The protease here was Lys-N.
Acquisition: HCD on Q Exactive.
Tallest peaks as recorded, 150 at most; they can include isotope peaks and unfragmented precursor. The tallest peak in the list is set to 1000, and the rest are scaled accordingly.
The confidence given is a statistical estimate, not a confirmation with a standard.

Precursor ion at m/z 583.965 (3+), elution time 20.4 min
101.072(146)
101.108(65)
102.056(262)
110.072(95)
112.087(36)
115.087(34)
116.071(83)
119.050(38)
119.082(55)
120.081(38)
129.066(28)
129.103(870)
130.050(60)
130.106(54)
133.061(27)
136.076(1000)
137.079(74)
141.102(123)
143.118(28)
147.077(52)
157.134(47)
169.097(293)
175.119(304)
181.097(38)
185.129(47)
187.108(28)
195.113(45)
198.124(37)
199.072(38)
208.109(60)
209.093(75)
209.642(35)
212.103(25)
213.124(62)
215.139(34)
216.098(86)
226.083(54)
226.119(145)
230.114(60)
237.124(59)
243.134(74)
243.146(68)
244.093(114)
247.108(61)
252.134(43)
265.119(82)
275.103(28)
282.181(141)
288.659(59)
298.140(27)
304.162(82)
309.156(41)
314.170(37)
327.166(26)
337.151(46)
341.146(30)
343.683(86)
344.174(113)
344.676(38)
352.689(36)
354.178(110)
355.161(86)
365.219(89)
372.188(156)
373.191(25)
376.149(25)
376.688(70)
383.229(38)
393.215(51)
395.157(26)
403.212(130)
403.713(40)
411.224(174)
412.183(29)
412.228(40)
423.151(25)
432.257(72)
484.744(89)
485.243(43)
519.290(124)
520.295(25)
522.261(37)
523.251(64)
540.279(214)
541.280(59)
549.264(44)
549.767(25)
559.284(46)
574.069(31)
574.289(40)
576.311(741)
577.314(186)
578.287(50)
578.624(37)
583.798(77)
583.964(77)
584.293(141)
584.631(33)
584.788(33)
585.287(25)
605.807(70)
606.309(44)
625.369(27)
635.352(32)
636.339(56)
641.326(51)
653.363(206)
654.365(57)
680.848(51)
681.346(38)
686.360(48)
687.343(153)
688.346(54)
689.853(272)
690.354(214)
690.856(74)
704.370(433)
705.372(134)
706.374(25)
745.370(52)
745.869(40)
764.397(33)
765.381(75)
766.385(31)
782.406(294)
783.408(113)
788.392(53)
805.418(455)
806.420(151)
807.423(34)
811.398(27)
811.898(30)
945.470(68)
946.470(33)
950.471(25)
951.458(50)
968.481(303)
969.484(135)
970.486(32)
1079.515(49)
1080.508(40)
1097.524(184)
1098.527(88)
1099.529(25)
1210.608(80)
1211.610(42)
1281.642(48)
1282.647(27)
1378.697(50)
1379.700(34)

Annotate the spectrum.
- 175.12: y1 +R
- 304.16: y2 +E
- 432.26: y3 +K
- 519.29: y4 +S
- 576.31: y5 +G
- 288.66: y5^2
- 704.37: y6 +Q
- 352.69: y6^2
- 805.42: y7 +T
- 403.21: y7^2
- 968.48: y8 +Y
- 484.74: y8^2
- 1097.52: y9 +E
- 549.26: y9^2
- 1210.61: y10 +L
- 605.81: y10^2
- 1281.64: y11 +A
- 641.33: y11^2
- 1378.70: y12 +P
- 689.85: y12^2
- 811.40: y14^2 +NE
- 243.15: b2 +KN
- 372.19: b3 +E
- 540.28: b5 +PA
- 653.36: b6 +L
- 782.41: b7 +E
- 945.47: b8 +Y
- 788.39: b14^2
- 559.28: y5-17
- 686.36: y6-18
- 687.34: y6-17
- 343.68: y6-18^2
- 344.17: y6-17^2
- 950.47: y8-18
- 951.46: y8-17
- 1079.52: y9-18
- 680.85: y12-18^2
- 745.37: y13-18^2
- 226.12: b2-17
- 354.18: b3-18
- 355.16: b3-17
- 523.25: b5-17
- 635.35: b6-18
- 636.34: b6-17
- 764.40: b7-18
- 765.38: b7-17
- 101.11: a1
- 625.37: a6
- 578.29: parent-17^3
- 583.96: parent^3
- 141.10: int. PA-28
- 157.13: int. AL-28
- 169.10: int. PA
- 185.13: int. AL
- 212.10: int. TQ-18
- 215.14: int. LE-28
- 216.10: int. NE-28
- 226.08: int. NE-18
- 230.11: int. TQ
- 237.12: int. YT-28
- 243.13: int. LE
- 244.09: int. NE
- 247.11: int. YT-18
- 265.12: int. YT
- 282.18: int. PAL
- 298.14: int. EPA
- 314.17: int. ALE
- 341.15: int. NEP
- 411.22: int. EPAL
- 412.18: int. NEPA
- 574.29: int. PALEY
- 101.07: immonium Q
- 102.06: immonium E
- 112.09: immonium R-17
- 136.08: immonium Y
- 137.08: immonium Y M+1
- 344.68: y6-17^2 M+1
- 373.19: b3 M+1
- 403.71: y7^2 M+1
- 412.23: int. EPAL M+1
- 485.24: y8^2 M+1
- 520.30: y4 M+1
- 541.28: b5 M+1
- 549.77: y9^2 M+1
- 577.31: y5 M+1
- 578.62: parent-17^3 M+1
- 584.29: parent^3 M+1
- 584.63: parent^3 M+2
- 606.31: y10^2 M+1
- 654.37: b6 M+1
- 681.35: y12-18^2 M+1
- 688.35: y6-17 M+1
- 690.35: y12^2 M+1
- 690.86: y12^2 M+2
- 705.37: y6 M+1
- 706.37: y6 M+2
- 745.87: y13-18^2 M+1
- 766.39: b7-17 M+1
- 783.41: b7 M+1
- 806.42: y7 M+1
- 807.42: y7 M+2
- 811.90: y14^2 M+1
- 946.47: b8 M+1
- 969.48: y8 M+1
- 970.49: y8 M+2
- 1098.53: y9 M+1
- 1099.53: y9 M+2
- 1211.61: y10 M+1
- 1282.65: y11 M+1
- 1379.70: y12 M+1

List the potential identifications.
KNEPALEYTQGSKER
Probability: 0.99